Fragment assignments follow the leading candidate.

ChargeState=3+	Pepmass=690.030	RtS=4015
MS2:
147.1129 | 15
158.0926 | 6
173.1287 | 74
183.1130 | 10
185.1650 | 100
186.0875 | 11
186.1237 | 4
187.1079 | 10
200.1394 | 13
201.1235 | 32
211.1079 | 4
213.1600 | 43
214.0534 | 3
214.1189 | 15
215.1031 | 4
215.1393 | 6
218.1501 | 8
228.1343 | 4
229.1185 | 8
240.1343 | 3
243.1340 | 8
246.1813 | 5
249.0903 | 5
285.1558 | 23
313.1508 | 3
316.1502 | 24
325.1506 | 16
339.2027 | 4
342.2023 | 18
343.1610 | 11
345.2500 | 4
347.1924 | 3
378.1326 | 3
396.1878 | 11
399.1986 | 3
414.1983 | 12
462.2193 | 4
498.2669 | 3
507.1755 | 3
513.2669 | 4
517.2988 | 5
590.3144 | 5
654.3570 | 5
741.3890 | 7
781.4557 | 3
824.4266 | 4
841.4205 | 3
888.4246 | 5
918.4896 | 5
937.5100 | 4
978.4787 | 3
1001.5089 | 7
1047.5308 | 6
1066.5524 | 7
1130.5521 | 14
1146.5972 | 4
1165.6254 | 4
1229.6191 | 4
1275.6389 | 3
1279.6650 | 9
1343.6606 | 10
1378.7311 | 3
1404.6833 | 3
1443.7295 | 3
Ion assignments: y1 = 147.1129, y2 = 246.1813, y3 = 345.2500, y3(2+) = 173.1287, y5 = 517.2988, y6 = 654.3570, y7 = 741.3890, y8 = 888.4246, y9 = 1001.5089, y10 = 1130.5521, y11 = 1229.6191, y12 = 1343.6606, b2 = 213.1600, b3 = 342.2023, y8-CH4SO = 824.4266, y9-CH4SO = 937.5100, y10-CH4SO = 1066.5524, y11-CH4SO = 1165.6254, y12-CH4SO = 1279.6650, y13-CH4SO = 1378.7311, a2 = 185.1650, int. NA-CO = 158.0926, int. NA = 186.0875, int. VN-CO = 186.1237, int. DV-CO = 187.1079, int. EV-CO = 201.1235, int. EV-H2O = 211.1079, int. VN = 214.1189, int. DV = 215.1031, int. IE-CO = 215.1393, int. EV = 229.1185, int. IE = 243.1340, int. VNA = 285.1558, int. EVN-H2O = 325.1506, int. EVN = 343.1610, int. NAVN = 399.1986, int. EVNA = 414.1983
Sequence: VIEVNAVNVELM[Oxidation]SHGDVVK (prob. 0.99)
Modifications: oxidation on M12
Molecular formula: C89H150N24O30S
Calculated monoisotopic mass: 2067.0670 Da
Share of listed intensity explained: 79%
Observed mass: 2067.068 Da

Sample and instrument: Digestion: trypsin. Data were collected on Q Exactive.